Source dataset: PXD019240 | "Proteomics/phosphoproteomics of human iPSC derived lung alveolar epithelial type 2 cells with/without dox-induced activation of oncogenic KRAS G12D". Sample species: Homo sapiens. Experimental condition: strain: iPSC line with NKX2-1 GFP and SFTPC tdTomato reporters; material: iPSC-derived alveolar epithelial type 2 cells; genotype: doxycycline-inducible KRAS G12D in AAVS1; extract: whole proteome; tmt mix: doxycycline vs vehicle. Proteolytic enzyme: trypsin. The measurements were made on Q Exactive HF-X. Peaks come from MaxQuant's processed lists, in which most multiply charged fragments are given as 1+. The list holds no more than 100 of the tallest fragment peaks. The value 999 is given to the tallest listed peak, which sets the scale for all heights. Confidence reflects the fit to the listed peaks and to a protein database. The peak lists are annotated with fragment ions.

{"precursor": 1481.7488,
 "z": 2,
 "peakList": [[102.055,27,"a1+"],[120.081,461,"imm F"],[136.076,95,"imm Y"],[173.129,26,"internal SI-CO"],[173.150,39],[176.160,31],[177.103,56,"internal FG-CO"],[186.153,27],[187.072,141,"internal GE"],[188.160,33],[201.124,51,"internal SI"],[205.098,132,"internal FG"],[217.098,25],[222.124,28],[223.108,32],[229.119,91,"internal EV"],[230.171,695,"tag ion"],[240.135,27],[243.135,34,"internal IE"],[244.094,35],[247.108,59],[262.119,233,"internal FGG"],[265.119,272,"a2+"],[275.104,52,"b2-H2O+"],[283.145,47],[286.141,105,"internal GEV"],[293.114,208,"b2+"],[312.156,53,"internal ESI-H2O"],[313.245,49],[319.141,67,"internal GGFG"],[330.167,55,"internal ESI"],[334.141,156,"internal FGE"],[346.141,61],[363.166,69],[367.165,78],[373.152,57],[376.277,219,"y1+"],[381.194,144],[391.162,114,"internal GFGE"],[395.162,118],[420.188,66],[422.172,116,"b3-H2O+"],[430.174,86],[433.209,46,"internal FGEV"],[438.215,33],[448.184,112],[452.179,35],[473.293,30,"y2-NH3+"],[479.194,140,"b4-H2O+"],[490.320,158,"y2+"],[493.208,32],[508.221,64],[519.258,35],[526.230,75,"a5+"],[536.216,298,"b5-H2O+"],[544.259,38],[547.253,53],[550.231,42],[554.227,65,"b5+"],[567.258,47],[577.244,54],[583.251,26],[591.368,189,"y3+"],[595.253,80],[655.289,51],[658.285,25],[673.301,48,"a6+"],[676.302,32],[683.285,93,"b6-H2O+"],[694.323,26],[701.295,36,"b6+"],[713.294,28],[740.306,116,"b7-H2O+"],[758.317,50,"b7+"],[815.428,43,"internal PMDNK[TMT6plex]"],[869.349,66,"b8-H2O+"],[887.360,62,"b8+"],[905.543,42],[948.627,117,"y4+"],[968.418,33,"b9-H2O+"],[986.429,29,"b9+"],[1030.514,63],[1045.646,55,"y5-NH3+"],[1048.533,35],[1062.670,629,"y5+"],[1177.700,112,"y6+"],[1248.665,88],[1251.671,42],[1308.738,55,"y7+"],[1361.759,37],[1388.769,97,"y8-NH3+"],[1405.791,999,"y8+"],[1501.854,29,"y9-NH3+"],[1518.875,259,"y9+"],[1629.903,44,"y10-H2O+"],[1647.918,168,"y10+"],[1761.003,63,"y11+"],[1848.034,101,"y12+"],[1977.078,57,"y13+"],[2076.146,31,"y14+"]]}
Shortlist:
1) EYFGGFGEVESIELPMDNK[TMT6plex]TNK[TMT6plex], confident
Calculated monoisotopic mass: 2961.4836 Da
Organism: Homo sapiens
Stretches of unproven order: E1-Y2, F3-G5